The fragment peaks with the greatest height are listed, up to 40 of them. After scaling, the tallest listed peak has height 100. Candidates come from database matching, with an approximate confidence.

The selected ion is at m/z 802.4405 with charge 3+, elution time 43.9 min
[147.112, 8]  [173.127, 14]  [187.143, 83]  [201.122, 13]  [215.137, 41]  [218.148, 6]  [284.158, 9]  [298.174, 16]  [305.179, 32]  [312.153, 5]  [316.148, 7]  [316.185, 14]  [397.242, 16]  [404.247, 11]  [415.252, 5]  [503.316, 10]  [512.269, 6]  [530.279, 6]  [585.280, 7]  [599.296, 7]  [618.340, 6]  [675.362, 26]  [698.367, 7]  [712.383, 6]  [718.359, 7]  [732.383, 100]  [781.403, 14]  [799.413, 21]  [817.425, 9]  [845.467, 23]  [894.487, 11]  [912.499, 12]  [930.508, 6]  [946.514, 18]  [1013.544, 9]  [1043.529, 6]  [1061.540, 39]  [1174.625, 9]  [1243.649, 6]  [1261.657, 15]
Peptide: TITVSTDVLTLSIDTLGGDVVSAK
Match confidence: tentative, 50%
Close rivals: TITVTSDVLTLSIDTLGGDVVSAK - tentative, 50%
The fragments do not clearly separate these candidates.
Precursor neutral mass: 2404.300 Da
Assigned peaks for the first candidate:
[147.112, 8](y(1))  [173.127, 14](?)  [187.143, 83](a(2))  [201.122, 13](y(2)-NH3)  [215.137, 41](b(2))  [218.148, 6](y(2))  [284.158, 9](?)  [298.174, 16](b(3)-H2O)  [305.179, 32](y(3))  [312.153, 5](?)  [316.148, 7](int(TDV))  [316.185, 14](b(3))  [397.242, 16](b(4)-H2O)  [404.247, 11](y(4))  [415.252, 5](b(4))  [503.316, 10](y(5))  [512.269, 6](?)  [530.279, 6](?)  [585.280, 7](?)  [599.296, 7](?)  [618.340, 6](y(6))  [675.362, 26](y(7))  [698.367, 7](?)  [712.383, 6](?)  [718.359, 7](b(7))  [732.383, 100](y(8))  [781.403, 14](?)  [799.413, 21](b(8)-H2O)  [817.425, 9](b(8))  [845.467, 23](y(9))  [894.487, 11](?)  [912.499, 12](b(9)-H2O)  [930.508, 6](b(9))  [946.514, 18](y(10))  [1013.544, 9](b(10)-H2O)  [1043.529, 6](y(11)-H2O)  [1061.540, 39](y(11))  [1174.625, 9](y(12))  [1243.649, 6](y(13)-H2O)  [1261.657, 15](y(13))

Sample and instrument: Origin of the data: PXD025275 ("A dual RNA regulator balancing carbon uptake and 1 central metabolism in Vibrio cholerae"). The biological source of the sample is Vibrio cholerae O1 biovar El Tor str. N16961. Peptides were generated by digestion with trypsin. Fragmentation was carried out by HCD, with Q Exactive Plus as the instrument.